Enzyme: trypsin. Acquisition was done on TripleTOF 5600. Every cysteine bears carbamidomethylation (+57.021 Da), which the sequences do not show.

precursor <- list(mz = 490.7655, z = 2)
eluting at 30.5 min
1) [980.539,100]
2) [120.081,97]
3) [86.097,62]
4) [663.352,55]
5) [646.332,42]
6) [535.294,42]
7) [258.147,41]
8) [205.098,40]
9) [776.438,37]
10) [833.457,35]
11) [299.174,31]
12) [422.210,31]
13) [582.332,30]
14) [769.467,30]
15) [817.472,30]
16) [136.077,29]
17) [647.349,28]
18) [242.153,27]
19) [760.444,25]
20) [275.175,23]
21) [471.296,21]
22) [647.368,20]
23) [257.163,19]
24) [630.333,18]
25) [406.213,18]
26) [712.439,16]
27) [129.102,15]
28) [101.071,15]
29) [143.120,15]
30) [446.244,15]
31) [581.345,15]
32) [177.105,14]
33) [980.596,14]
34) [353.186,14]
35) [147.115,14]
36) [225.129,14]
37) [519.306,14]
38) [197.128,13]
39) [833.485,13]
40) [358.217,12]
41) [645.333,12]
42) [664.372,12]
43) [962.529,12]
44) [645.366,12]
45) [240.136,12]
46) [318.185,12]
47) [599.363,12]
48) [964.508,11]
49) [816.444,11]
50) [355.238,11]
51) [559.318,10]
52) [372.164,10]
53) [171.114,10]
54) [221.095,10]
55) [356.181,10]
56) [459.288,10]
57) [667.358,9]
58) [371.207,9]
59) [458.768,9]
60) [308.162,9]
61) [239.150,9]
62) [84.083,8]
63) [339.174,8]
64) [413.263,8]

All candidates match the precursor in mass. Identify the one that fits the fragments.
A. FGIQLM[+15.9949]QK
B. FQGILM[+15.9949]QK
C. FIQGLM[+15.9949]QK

A, FGIQLM[+15.9949]QK.

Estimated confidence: high
Peak assignments:
y1 147.115
y2 275.175
y3 422.210
y4 535.294
y5 663.352
y6 776.438
y7 833.457
b2 205.098
b3 318.185
b4 446.244
b5 559.318
y1-H2O 129.102
y2-H2O 257.163
y2-NH3 258.147
y4-CH4SO 471.296
y5-NH3 646.332
y6-CH4SO 712.439
y7-NH3 816.444
a2 177.105
parent-CH4SO(2+) 458.768
int. GI-CO 143.120
int. GI 171.114
int. IQ 242.153
int. GIQ 299.174
int. IQL 355.238
imm(K-NH3) 84.083
imm(L/I) 86.097
imm(Q) 101.071
imm(F) 120.081